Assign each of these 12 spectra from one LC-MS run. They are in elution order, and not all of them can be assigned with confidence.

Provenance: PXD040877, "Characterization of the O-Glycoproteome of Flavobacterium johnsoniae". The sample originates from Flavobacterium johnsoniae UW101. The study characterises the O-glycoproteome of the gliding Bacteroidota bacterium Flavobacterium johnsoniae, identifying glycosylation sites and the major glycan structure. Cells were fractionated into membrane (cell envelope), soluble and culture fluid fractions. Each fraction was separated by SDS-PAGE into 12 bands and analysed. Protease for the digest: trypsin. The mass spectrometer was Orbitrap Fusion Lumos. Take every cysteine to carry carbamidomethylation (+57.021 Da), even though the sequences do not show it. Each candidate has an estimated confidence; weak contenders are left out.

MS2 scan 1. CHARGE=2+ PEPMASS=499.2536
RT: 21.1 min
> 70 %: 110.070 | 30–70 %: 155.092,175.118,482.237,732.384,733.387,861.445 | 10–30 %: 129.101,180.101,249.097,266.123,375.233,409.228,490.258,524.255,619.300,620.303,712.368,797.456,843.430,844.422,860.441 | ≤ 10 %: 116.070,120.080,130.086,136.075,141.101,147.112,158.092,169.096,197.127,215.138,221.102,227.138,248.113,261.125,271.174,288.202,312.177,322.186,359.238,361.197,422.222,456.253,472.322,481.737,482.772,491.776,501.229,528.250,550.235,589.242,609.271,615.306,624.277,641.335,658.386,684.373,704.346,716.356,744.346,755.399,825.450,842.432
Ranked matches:
- HQLEDSIR - 99%
Calculated mass: 996.4989 Da | Backbone bonds with an ion: 7 of 7 | Order not fixed by the main ion series: none
Marked peaks: 110.070 = imm(H), 158.092 = y1-NH3+, 175.118 = y1+, 248.113 = b2-H2O+, 249.097 = b2-NH3+, 266.123 = b2+, 271.174 = y2-NH3+, 288.202 = y2+, 361.197 = b3-H2O+, 375.233 = y3+, 490.258 = y4+, 619.300 = y5+, 732.384 = y6+, 842.432 = y7-H2O+, 860.441 = y7+

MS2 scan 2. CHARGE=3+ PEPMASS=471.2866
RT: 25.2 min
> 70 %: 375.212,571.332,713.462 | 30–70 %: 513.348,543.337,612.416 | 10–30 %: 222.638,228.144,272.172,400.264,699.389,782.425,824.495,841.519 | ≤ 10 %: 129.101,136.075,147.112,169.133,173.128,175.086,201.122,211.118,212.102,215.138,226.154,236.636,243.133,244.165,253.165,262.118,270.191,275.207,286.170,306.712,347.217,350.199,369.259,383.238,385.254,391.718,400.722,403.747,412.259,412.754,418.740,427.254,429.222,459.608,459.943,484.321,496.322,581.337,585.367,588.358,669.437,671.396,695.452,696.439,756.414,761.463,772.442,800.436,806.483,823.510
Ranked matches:
- ARFPVQTVIRPK - 99%
Calculated mass: 1410.8460 Da | Backbone bonds with an ion: 10 of 11 | Order not fixed by the main ion series: A1-R2
Marked peaks: 129.101 = y1-H2O+, 147.112 = y1+, 173.128 = int. TV-CO, 201.122 = int. TV, 211.118 = b2-NH3+, 226.154 = y2-H2O+, 228.144 = b2+, 236.636 = b4++, 244.165 = y2+, 270.191 = int. IR, 286.170 = b5++, 306.712 = y5++, 347.217 = a3+, 350.199 = b6++, 369.259 = int. VIR, 375.212 = b3+, 383.238 = y3-NH3+, 391.718 = b7-H2O++, 400.264 = y3+, 400.722 = b7++, 412.259 = y7-H2O++, 412.754 = y7-NH3++, 496.322 = y4-NH3+, 513.348 = y4+, 543.337 = a5+, 571.332 = b5+, 612.416 = y5+, 671.396 = a6+, 695.452 = y6-H2O+, 696.439 = y6-NH3+, 699.389 = b6+, 713.462 = y6+, 772.442 = a7+, 782.425 = b7-H2O+, 800.436 = b7+, 823.510 = y7-H2O+, 824.495 = y7-NH3+, 841.519 = y7+

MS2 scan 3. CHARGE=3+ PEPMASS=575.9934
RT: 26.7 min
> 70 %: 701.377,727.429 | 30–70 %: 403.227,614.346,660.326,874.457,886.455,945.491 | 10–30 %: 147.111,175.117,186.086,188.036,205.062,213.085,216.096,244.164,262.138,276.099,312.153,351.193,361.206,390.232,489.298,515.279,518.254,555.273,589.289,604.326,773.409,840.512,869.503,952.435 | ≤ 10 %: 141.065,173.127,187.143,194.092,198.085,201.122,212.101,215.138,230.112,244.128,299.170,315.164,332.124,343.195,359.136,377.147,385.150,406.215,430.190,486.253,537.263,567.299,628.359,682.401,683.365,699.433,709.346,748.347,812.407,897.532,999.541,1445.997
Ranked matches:
- KGSEIVLIGQPDVKDK - 99%
Calculated mass: 1724.9672 Da | Backbone bonds with an ion: 11 of 15 | Order not fixed by the main ion series: K1-I5
Marked peaks: 147.111 = y1+, 186.086 = int. GQ, 213.085 = int. PD, 244.128 = y2-H2O+, 262.138 = y2+, 299.170 = int. IGQ, 312.153 = int. PDV, 343.195 = int. DVK, 351.193 = y6++, 390.232 = y3+, 406.215 = y7-H2O++, 489.298 = y4+, 515.279 = b5+, 555.273 = int. PDVKD, 604.326 = y5+, 614.346 = b6+, 683.365 = y6-H2O+, 699.433 = a7+, 701.377 = y6+, 727.429 = b7+, 812.407 = y7-NH3+, 840.512 = b8+, 886.455 = y8+, 897.532 = b9+, 999.541 = y9+

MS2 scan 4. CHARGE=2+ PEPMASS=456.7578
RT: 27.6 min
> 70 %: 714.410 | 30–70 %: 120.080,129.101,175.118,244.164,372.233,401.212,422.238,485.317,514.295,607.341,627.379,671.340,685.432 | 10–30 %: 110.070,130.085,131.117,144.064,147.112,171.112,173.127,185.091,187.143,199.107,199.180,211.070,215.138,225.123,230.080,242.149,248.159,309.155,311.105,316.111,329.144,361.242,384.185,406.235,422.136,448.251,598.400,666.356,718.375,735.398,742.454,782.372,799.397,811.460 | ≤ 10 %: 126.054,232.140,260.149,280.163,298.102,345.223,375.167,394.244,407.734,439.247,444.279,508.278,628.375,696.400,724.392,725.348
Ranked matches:
- TPSIIPER - 99%
Calculated mass: 911.5076 Da | Backbone bonds with an ion: 6 of 7 | Order not fixed by the main ion series: P6-E7
Marked peaks: 171.112 = a2+, 175.118 = y1+, 199.107 = b2+, 384.185 = y3-NH3+, 401.212 = y3+, 406.235 = y7++, 514.295 = y4+, 627.379 = y5+, 696.400 = y6-H2O+, 714.410 = y6+, 811.460 = y7+

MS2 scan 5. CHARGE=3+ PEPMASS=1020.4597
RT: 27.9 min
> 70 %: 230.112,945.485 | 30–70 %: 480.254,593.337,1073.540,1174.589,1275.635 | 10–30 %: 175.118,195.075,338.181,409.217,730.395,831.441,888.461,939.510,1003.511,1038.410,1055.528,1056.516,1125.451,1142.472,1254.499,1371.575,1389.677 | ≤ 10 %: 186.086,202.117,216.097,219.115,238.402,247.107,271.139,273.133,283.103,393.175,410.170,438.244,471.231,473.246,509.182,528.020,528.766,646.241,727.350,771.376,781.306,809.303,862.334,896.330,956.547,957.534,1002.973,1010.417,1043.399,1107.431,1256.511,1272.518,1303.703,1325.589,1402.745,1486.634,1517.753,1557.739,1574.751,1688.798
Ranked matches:
- TQYSEEYHSFVNGQNTTQGGTHLAAYR - 99%
Calculated mass: 3058.3805 Da | Backbone bonds with an ion: 20 of 26 | Order not fixed by the main ion series: T1-Q2, S4-H8, G13-Q14
Marked peaks: 175.118 = y1+, 186.086 = int. GQ, 202.117 = a2+, 216.097 = int. NT, 230.112 = b2+, 271.139 = int. VNG, 338.181 = y2+, 393.175 = b3+, 409.217 = y3+, 471.231 = int. HSFV, 473.246 = y9++, 480.254 = y4+, 509.182 = int. YSEE, 528.766 = y10-NH3++, 593.337 = y5+, 730.395 = y6+, 831.441 = y7+, 888.461 = y8+, 945.485 = y9+, 1002.973 = y19-NH3++, 1010.417 = a8+, 1038.410 = b8+, 1055.528 = y10-H2O+, 1056.516 = y10-NH3+, 1073.540 = y10+, 1107.431 = b9-H2O+, 1125.451 = b9+, 1174.589 = y11+, 1254.499 = b10-H2O+, 1272.518 = b10+, 1275.635 = y12+, 1325.589 = y24-NH3++, 1371.575 = b11+, 1389.677 = y13+, 1557.739 = y15-NH3+, 1574.751 = y15+, 1688.798 = y16+

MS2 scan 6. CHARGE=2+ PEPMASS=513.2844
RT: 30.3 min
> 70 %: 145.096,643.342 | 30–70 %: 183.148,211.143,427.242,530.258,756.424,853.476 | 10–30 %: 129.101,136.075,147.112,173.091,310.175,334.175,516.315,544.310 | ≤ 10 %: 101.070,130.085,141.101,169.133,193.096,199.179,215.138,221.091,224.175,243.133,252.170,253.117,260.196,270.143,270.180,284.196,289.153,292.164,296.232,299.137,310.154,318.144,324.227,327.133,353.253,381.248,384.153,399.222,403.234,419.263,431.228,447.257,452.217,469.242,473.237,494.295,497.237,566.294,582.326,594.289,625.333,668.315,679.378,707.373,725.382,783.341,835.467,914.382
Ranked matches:
- TAPLIGYYK - 99%
Calculated mass: 1024.5593 Da | Backbone bonds with an ion: 7 of 8 | Order not fixed by the main ion series: T1-A2
Marked peaks: 129.101 = y1-H2O+, 130.085 = y1-NH3+, 136.075 = imm(Y), 145.096 = a2+, 147.112 = y1+, 173.091 = b2+, 183.148 = int. PL-CO, 193.096 = int. GY-CO, 211.143 = int. PL, 221.091 = int. GY, 270.143 = b3+, 284.196 = int. LIG, 292.164 = y2-H2O+, 299.137 = int. YY-CO, 310.175 = y2+, 324.227 = int. PLI, 327.133 = int. YY, 334.175 = int. IGY, 381.248 = int. PLIG, 384.153 = int. GYY, 427.242 = y7++, 447.257 = int. LIGY, 473.237 = y3+, 497.237 = int. IGYY, 530.258 = y4+, 544.310 = int. PLIGY, 643.342 = y5+, 707.373 = int. PLIGYY, 756.424 = y6+, 853.476 = y7+

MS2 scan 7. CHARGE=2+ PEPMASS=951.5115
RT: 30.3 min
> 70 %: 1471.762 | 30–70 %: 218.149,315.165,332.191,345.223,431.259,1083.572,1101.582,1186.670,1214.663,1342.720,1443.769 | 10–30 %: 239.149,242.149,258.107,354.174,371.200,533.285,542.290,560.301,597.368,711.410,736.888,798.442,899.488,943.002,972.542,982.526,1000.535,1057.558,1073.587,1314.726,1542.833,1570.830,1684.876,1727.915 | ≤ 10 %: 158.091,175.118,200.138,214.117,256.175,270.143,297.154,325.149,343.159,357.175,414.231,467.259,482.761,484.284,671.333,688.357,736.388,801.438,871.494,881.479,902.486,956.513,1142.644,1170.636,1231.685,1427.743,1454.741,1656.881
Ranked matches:
- VRDLLNSTTTLQEVNAK - 99%
Calculated mass: 1901.0218 Da | Backbone bonds with an ion: 14 of 16 | Order not fixed by the main ion series: V1-R2, A16-K17
Marked peaks: 200.138 = y2-H2O+, 214.117 = int. VN, 218.149 = y2+, 239.149 = b2-NH3+, 242.149 = int. LQ, 256.175 = b2+, 258.107 = int. QE, 315.165 = y3-NH3+, 325.149 = int. EVN-H2O, 332.191 = y3+, 343.159 = int. EVN, 354.174 = b3-NH3+, 357.175 = int. QEV, 371.200 = b3+, 414.231 = y4-NH3+, 431.259 = y4+, 467.259 = b4-NH3+, 484.284 = b4+, 542.290 = y5-H2O+, 560.301 = y5+, 597.368 = b5+, 671.333 = y6-NH3+, 688.357 = y6+, 711.410 = b6+, 736.388 = b13++, 736.888 = b13++ isotope, 798.442 = b7+, 801.438 = y7+, 871.494 = a8+, 881.479 = b8-H2O+, 899.488 = b8+, 902.486 = y8+, 943.002 = precursor-NH3++, 972.542 = a9+, 982.526 = b9-H2O+, 1000.535 = b9+, 1073.587 = a10+, 1083.572 = b10-H2O+, 1101.582 = b10+, 1186.670 = a11+, 1214.663 = b11+, 1314.726 = a12+, 1342.720 = b12+, 1443.769 = a13+, 1454.741 = b13-NH3+, 1471.762 = b13+, 1542.833 = a14+, 1570.830 = b14+, 1656.881 = a15+, 1684.876 = b15+

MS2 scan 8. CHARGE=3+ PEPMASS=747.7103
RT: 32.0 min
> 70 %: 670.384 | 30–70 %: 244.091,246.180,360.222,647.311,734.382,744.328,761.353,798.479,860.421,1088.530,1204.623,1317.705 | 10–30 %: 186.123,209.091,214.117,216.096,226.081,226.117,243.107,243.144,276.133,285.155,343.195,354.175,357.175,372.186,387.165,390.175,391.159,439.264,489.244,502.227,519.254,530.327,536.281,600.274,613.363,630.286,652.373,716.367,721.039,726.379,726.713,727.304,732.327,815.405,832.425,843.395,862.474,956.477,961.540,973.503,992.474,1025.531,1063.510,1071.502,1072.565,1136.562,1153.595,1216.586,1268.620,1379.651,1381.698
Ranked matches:
- KNEFQNVLDQYKGM(ox)GLNVK - 99%
Calculated mass: 2240.1260 Da | Backbone bonds with an ion: 14 of 18 | Order not fixed by the main ion series: K1-N2, G13-M14, G15-L16, V18-K19
Marked peaks: 186.123 = int. KG, 214.117 = int. NV, 216.096 = int. NE-CO, 226.081 = int. NE-H2O, 226.117 = b2-NH3+, 243.107 = int. QN, 243.144 = b2+, 244.091 = int. NE, 246.180 = y2+, 276.133 = int. FQ, 285.155 = int. GLN, 343.195 = y3-NH3+, 354.175 = b3-H2O+, 357.175 = int. LDQ, 360.222 = y3+, 372.186 = b3+, 390.175 = int. FQN, 391.159 = int. NEF, 489.244 = int. FQNV, 502.227 = b4-NH3+, 519.254 = b4+, 530.327 = y5+, 613.363 = y6-CH4SO+, 630.286 = b5-NH3+, 647.311 = b5+, 670.384 = y7-CH4SO+, 726.379 = precursor-CH4SO+++, 726.713 = precursor-CH4SO+++ isotope, 734.382 = y7+, 744.328 = b6-NH3+, 761.353 = b6+, 798.479 = y8-CH4SO+, 832.425 = a7+, 843.395 = b7-NH3+, 860.421 = b7+, 862.474 = y8+, 956.477 = b8-NH3+, 961.540 = y9-CH4SO+, 973.503 = b8+, 1025.531 = y9+, 1071.502 = b9-NH3+, 1088.530 = b9+, 1136.562 = y10-NH3+, 1153.595 = y10+, 1204.623 = y11-CH4SO+, 1216.586 = b10+, 1268.620 = y11+, 1317.705 = y12-CH4SO+, 1379.651 = b11+, 1381.698 = y12+

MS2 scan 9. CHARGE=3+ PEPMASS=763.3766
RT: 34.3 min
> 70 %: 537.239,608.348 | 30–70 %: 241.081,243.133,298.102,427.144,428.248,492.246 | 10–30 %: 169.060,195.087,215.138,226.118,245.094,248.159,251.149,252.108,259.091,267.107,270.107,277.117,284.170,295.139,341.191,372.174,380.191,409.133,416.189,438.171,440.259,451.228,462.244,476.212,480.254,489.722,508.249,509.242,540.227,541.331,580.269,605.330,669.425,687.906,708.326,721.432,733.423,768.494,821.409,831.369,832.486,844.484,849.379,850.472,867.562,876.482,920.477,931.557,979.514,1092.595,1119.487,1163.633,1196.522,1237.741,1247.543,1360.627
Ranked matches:
- HNGEVPQSFEALEELPAVGHK - 99%
Calculated mass: 2287.1233 Da | Backbone bonds with an ion: 13 of 20 | Order not fixed by the main ion series: H1-N2, G3-E4, P6-S8, F9-E10, P16-A17, H20-K21
Marked peaks: 252.108 = b2+, 284.170 = y2+, 341.191 = y3+, 372.174 = int. LEE, 416.189 = b8-H2O++, 438.171 = b4+, 440.259 = y4+, 462.244 = int. PAVGH, 489.722 = b9-H2O++, 509.242 = a5+, 537.239 = b5+, 608.348 = y6+, 721.432 = y7+, 831.369 = b8-H2O+, 849.379 = b8+, 850.472 = y8+, 979.514 = y9+, 1092.595 = y10+, 1163.633 = y11+, 1196.522 = b11+

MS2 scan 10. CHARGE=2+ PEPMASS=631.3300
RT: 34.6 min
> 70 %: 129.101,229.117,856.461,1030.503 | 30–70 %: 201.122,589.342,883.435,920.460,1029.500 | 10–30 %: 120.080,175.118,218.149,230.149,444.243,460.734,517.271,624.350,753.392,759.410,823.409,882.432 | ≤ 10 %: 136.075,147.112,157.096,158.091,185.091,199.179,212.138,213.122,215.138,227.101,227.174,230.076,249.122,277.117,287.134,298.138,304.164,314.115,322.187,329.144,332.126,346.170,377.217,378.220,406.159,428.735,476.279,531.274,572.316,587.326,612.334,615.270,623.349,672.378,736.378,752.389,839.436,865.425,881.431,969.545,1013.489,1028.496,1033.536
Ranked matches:
- VEIPSM(ox)PGIFR - 99%
Calculated mass: 1260.6536 Da | Backbone bonds with an ion: 7 of 10 | Order not fixed by the main ion series: V1-E2, P7-I9
Marked peaks: 120.080 = imm(F), 158.091 = y1-NH3+, 175.118 = y1+, 201.122 = a2+, 229.117 = b2+, 314.115 = int. PSM(ox)-H2O, 322.187 = y2+, 332.126 = int. PSM(ox), 428.735 = y8-CH4SO++, 460.734 = y8++, 517.271 = y9++, 572.316 = y5-NH3+, 589.342 = y5+, 672.378 = y6-CH4SO+, 736.378 = y6+, 759.410 = y7-CH4SO+, 823.409 = y7+, 856.461 = y8-CH4SO+, 920.460 = y8+, 969.545 = y9-CH4SO+, 1033.536 = y9+

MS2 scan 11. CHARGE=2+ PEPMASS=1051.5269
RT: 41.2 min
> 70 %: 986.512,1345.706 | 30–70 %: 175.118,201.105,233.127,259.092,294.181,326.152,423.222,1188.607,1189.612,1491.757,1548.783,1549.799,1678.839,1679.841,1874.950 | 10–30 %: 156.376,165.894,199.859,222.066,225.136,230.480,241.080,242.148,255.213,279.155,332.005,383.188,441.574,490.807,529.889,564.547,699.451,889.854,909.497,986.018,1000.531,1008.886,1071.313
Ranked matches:
- MPPVEGFGVTSGAEIVLQDR - 90%
Calculated mass: 2101.0514 Da | Backbone bonds with an ion: 7 of 19 | Order not fixed by the main ion series: V4-E5, F7-V9, T10-S11, G12-D19
Marked peaks: 175.118 = y1+, 201.105 = a2+, 294.181 = int. PPV, 326.152 = b3+, 383.188 = int. PVEG, 423.222 = int. PPVE, 986.018 = y19++, 1000.531 = y9+, 1188.607 = y11+, 1189.612 = y11+ isotope, 1491.757 = y14+, 1548.783 = y15+, 1549.799 = y15+ isotope

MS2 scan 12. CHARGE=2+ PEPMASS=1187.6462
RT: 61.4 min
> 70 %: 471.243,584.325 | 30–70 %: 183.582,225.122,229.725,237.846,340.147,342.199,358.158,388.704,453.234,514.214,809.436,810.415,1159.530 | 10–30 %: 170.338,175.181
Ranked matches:
- EIDILILDLDLEGLSSIFEVK - 60%
Marked peaks: 225.122 = b2-H2O+, 340.147 = b3-H2O+, 342.199 = int. IDI, 358.158 = b3+, 453.234 = b4-H2O+, 471.243 = b4+, 584.325 = b5+, 809.436 = y7+